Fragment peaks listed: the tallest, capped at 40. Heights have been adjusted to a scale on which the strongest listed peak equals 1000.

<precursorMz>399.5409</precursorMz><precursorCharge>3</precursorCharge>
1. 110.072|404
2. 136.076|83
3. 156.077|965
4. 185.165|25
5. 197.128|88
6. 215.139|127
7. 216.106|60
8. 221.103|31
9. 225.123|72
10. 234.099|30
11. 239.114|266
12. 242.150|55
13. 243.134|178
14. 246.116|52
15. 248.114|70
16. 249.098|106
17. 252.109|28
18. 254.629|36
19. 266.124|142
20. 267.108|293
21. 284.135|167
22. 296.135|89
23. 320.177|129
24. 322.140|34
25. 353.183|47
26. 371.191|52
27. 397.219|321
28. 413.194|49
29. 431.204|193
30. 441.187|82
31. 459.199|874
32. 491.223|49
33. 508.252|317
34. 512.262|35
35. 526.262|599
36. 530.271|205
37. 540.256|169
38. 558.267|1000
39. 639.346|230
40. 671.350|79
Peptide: HTGYVIELQH (99%)
Formula: C54H81N15O16 | Calculated monoisotopic mass: 1195.5986 Da | Precursor error: +1.9 ppm | Source protein: Glutamine--tRNA ligase (QARS1, P47897) | Taxon: Homo sapiens | Order not fixed by the main ion series: H1-T2
Assigned peaks:
1. 110.072|404 [Imm-H]
2. 136.076|83 [Imm-Y]
3. 156.077|965 [y1]
4. 185.165|25 [unassigned]
5. 197.128|88 [unassigned]
6. 215.139|127 [IE-CO internal]
7. 216.106|60 [unassigned]
8. 221.103|31 [b2-H2O]
9. 225.123|72 [IE-H2O internal]
10. 234.099|30 [unassigned]
11. 239.114|266 [b2]
12. 242.150|55 [LQ internal]
13. 243.134|178 [IE internal]
14. 246.116|52 [unassigned]
15. 248.114|70 [unassigned]
16. 249.098|106 [unassigned]
17. 252.109|28 [unassigned]
18. 254.629|36 [y4-H2O(2+)]
19. 266.124|142 [y2-H2O]
20. 267.108|293 [y2-NH3]
21. 284.135|167 [y2]
22. 296.135|89 [b3]
23. 320.177|129 [y5(2+)]
24. 322.140|34 [TGY internal]
25. 353.183|47 [ELQ-H2O internal]
26. 371.191|52 [ELQ internal]
27. 397.219|321 [y3]
28. 413.194|49 [unassigned]
29. 431.204|193 [a4]
30. 441.187|82 [b4-H2O]
31. 459.199|874 [b4]
32. 491.223|49 [unassigned]
33. 508.252|317 [y4-H2O]
34. 512.262|35 [b9-H2O(2+)]
35. 526.262|599 [y4]
36. 530.271|205 [a5]
37. 540.256|169 [b5-H2O]
38. 558.267|1000 [b5]
39. 639.346|230 [y5]
40. 671.350|79 [b6]

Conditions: The sample is from Homo sapiens. The spectra were recorded with HCD fragmentation.